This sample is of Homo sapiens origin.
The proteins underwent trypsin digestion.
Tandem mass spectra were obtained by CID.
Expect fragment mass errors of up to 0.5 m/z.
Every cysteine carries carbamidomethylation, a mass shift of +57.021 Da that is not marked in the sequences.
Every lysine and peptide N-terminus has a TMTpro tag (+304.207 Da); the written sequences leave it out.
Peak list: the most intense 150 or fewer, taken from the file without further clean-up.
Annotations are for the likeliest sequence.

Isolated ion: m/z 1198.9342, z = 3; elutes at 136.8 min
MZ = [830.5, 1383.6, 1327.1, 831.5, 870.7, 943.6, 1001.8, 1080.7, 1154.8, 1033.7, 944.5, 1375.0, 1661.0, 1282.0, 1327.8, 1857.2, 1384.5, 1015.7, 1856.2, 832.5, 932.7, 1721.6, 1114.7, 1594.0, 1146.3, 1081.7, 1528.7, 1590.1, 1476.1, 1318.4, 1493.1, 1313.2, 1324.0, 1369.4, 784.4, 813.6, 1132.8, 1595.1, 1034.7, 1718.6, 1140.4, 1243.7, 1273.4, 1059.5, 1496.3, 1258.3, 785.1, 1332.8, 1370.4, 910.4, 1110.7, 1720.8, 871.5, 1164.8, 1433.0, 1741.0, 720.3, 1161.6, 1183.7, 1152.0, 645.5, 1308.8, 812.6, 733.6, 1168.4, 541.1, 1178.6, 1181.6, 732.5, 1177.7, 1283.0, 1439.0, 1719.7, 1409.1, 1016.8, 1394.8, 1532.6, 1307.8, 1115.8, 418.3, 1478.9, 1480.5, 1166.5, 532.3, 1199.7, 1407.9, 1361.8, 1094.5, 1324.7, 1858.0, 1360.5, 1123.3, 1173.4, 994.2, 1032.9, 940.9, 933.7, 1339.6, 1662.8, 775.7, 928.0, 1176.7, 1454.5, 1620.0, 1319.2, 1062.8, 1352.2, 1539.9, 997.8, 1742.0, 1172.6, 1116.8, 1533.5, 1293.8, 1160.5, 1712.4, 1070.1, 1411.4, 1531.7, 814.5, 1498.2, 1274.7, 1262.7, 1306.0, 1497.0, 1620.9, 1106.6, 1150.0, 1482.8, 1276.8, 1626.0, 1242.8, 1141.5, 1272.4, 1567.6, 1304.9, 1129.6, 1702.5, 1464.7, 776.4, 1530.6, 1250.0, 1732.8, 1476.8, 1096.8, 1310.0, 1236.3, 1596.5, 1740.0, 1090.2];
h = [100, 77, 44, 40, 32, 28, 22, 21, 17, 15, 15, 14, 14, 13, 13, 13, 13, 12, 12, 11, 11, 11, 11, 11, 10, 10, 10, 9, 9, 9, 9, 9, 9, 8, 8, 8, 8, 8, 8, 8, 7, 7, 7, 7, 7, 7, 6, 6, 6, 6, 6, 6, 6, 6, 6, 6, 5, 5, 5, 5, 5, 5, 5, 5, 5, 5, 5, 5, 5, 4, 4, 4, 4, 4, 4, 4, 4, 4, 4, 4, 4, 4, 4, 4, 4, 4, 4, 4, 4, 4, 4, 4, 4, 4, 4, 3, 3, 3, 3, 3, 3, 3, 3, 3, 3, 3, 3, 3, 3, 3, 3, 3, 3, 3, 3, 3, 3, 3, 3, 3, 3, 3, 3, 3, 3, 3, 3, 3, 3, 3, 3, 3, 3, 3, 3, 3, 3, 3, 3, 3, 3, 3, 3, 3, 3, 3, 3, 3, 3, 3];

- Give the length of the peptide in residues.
  29 residues in total.

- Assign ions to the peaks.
  733.6: y6
830.5: y7 +P
943.6: y8 +L
1080.7: y9 +H
1307.8: y11 +NL
784.4: y13(2+) +EM
1740.0: y15 +GD
870.7: y15(2+)
1001.8: y17(2+) +FD
1282.0: y22(2+)
1476.1: y26(2+)
418.3: b1 +L
645.5: b3 +NL
732.5: b4 +S
932.7: b6 +VT
1033.7: b7 +T
1293.8: b9 +PY
1407.9: b10 +N
1478.9: b11 +A
1594.0: b12 +D
1741.0: b13 +F
1856.2: b14 +D
1327.1: b21(2+)
1383.6: b22(2+) +L
812.6: y7-H2O
1176.7: y10-NH3
1015.7: b7-H2O
1276.8: b9-NH3
813.6: y7-NH3 or b5-H2O
933.7: b6 iso1
944.5: y8 iso1
1034.7: b7 iso1
1081.7: y9 iso1
1595.1: b12 iso1
1742.0: b13 iso1
1857.2: b14 iso1

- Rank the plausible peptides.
  LNLSVTTPYNADFDGDEMNLHLPQSLETR - 0.99

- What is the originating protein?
  DNA-directed RNA polymerase II subunit RPB1 (POLR2A, P24928), residues 484 to 512.